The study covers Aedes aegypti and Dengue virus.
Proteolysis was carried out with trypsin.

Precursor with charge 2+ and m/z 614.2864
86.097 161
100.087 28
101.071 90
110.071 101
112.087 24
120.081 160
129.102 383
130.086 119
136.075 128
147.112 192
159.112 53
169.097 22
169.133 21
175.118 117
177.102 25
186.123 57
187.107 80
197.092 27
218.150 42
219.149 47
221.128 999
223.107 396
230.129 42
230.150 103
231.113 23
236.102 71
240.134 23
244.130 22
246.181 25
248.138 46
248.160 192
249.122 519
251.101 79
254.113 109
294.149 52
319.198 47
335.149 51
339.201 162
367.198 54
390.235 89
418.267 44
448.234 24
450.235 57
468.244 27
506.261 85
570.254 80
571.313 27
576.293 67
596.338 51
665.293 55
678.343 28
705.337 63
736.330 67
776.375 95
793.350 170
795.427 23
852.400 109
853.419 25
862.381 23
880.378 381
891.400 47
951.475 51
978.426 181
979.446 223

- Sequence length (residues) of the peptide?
  12 amino acid residues.

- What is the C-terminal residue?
  Lysine, written K.

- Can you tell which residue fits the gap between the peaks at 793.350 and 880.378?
  The spacing of 87.028 matches serine (S), whose residue mass is 87.032.

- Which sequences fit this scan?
    TFVSGAC[Carbamidomethyl]DATAK, probability 99%

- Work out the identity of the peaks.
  {"immonium F": 120.081, "y1-H2O": 129.102, "y1-NH3": 130.086, "y1": 147.112, "internal VS-CO": 159.112, "internal VS-H2O": 169.097, "internal VS": 187.107, "y2": 218.150, "a2": 221.128, "b2-H2O": 231.113, "internal VSG": 244.130, "b2": 249.122, "y3": 319.198, "y4": 390.235, "y6": 665.293, "y7": 736.330, "y8": 793.350, "y9-H2O": 862.381, "y9": 880.378, "y10": 979.446}

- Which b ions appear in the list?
  b2.

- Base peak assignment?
  For m/z 221.128, the assignment is a2: the first 2 residues (TF), charge 1+, minus CO.

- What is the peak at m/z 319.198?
  It is y3 at m/z 319.198: the last 3 residues (TAK), charge 1+.

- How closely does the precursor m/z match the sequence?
  The computed m/z is 614.2873; the error is therefore -1.5 ppm.